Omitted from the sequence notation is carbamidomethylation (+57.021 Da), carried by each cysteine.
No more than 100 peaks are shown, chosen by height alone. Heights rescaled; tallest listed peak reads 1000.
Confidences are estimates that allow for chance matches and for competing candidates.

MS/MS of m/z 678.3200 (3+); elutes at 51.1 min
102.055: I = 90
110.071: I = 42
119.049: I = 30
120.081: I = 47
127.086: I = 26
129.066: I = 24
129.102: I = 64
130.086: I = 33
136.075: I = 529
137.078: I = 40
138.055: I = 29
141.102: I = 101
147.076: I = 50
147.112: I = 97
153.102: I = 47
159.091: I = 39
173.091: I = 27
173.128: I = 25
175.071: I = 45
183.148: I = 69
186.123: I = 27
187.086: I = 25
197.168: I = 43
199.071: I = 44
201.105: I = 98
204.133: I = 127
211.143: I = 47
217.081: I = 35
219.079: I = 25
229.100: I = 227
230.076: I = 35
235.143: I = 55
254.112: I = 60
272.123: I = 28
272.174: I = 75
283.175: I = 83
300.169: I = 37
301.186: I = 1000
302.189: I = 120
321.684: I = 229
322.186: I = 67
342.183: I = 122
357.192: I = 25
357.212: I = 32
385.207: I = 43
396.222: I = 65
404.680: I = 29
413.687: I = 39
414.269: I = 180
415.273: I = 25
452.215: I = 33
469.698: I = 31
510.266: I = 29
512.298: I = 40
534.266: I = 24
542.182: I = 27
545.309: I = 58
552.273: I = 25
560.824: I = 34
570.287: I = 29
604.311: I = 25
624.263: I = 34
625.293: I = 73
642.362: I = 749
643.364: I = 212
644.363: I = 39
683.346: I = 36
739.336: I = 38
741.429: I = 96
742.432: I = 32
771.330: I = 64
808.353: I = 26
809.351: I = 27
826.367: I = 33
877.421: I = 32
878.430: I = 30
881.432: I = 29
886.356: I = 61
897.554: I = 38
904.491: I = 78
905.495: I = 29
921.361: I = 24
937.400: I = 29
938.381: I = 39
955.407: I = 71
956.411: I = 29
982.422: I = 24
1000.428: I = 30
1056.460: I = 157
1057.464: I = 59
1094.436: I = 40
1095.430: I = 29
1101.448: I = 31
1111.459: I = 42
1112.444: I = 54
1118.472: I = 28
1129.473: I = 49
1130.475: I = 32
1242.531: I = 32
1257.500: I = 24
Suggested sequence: SSPLGQNDNSEYVPMLPGK
ID confidence: 90%
Modifications: none | Elemental formula: C87H137N23O31S | Calculated monoisotopic mass: 2031.9572 Da | Error: -9.3 ppm | Intensity explained: 73% | Species: Homo sapiens | Neutral mass: 2031.938 Da
Assignments:
301.186: y3
642.362: y6
136.075: Imm-Y
321.684: y6++
229.100: int. PM
643.364: y6 iso1
414.269: y4
204.133: y2
342.183: int. PML
302.189: y3 iso1
201.105: int. PM-CO
147.112: y1
741.429: y7
102.055: Imm-E
283.175: y3-H2O
904.491: y8
625.293: int. PLGQND
183.148: int. PL-CO
322.186: y6++ iso1
396.222: int. PLGQ
129.102: y1-H2O
254.112: b3-H2O
545.309: y5
1112.444: b11-NH3
147.076: a2
1129.473: b11
211.143: int. PL
175.071: b2
199.071: int. SE-H2O
385.207: b4
1111.459: b11-H2O
137.078: Imm-Y iso1
644.363: y6 iso2
230.076: int. ND
217.081: int. SE
130.086: y1-NH3
357.212: a4
1130.475: b11 iso1
742.432: y7 iso1
1000.428: b10
905.495: y8 iso1
570.287: b6
510.266: int. PLGQN
881.432: y16++
272.123: b3
186.123: y2-H2O
552.273: b6-H2O
415.273: y4 iso1
982.422: b10-H2O

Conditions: Species of origin: Homo sapiens. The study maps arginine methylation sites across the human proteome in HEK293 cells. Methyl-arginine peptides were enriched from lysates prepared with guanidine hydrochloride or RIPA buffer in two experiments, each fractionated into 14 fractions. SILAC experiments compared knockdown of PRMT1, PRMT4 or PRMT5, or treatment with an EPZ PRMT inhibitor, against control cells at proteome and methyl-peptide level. Sample details: strain: HEK293; material: cells; extract: total proteome; method: SILAC labelling; fraction: 13. Digestion protease: trypsin. For these spectra the fragmentation method was HCD.